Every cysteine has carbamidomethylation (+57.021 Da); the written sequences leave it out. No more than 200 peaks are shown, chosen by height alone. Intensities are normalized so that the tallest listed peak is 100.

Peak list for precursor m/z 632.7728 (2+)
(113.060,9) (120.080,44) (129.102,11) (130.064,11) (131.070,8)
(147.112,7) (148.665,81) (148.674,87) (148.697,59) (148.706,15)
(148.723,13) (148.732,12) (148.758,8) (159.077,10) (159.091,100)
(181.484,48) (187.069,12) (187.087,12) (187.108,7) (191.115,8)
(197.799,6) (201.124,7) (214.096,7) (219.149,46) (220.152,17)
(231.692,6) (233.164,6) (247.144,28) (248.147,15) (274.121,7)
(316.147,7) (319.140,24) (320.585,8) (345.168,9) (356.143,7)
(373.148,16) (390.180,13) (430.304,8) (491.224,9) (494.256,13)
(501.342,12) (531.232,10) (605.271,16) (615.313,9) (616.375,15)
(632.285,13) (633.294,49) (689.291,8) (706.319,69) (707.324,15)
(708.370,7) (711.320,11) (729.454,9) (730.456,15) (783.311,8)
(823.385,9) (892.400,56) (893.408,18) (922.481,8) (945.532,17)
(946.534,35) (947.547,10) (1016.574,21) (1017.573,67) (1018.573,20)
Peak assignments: 319.140 (y_2); 390.180 (y_3); 491.224 (y_4); 605.271 (y_5); 706.319 (y_6); 892.400 (y_7); 187.069 (b_2); 373.148 (b_3); 689.291 (y_6-NH3); 531.232 (y_8-NH3²⁺); 159.077 (a_2); 159.091 (W immonium); 707.324 (y_6 iso1); 893.408 (y_7 iso1)
Ranked matches:
#1 ADWWTNTAHY, secure, 99%
Elemental formula: C59H73N15O17
Calculated monoisotopic mass: 1263.5309 Da
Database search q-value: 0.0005
Protein: Pre-mRNA-processing-splicing factor 8 (PRPF8, Q6P2Q9)
Position in protein: 747-756
Termini: one end was not made by the enzyme

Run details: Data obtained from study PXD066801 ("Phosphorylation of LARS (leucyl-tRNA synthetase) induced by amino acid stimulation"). Sampled organism(s): Homo sapiens. Sample details: strain: HEK293T; material: cells; genotype: overexpression of FLAG-tagged LARS; extract: anti-FLAG affinity purification, in-gel digest of LARS band. For digestion, trypsin was used. Mass spectrometer: Orbitrap Eclipse.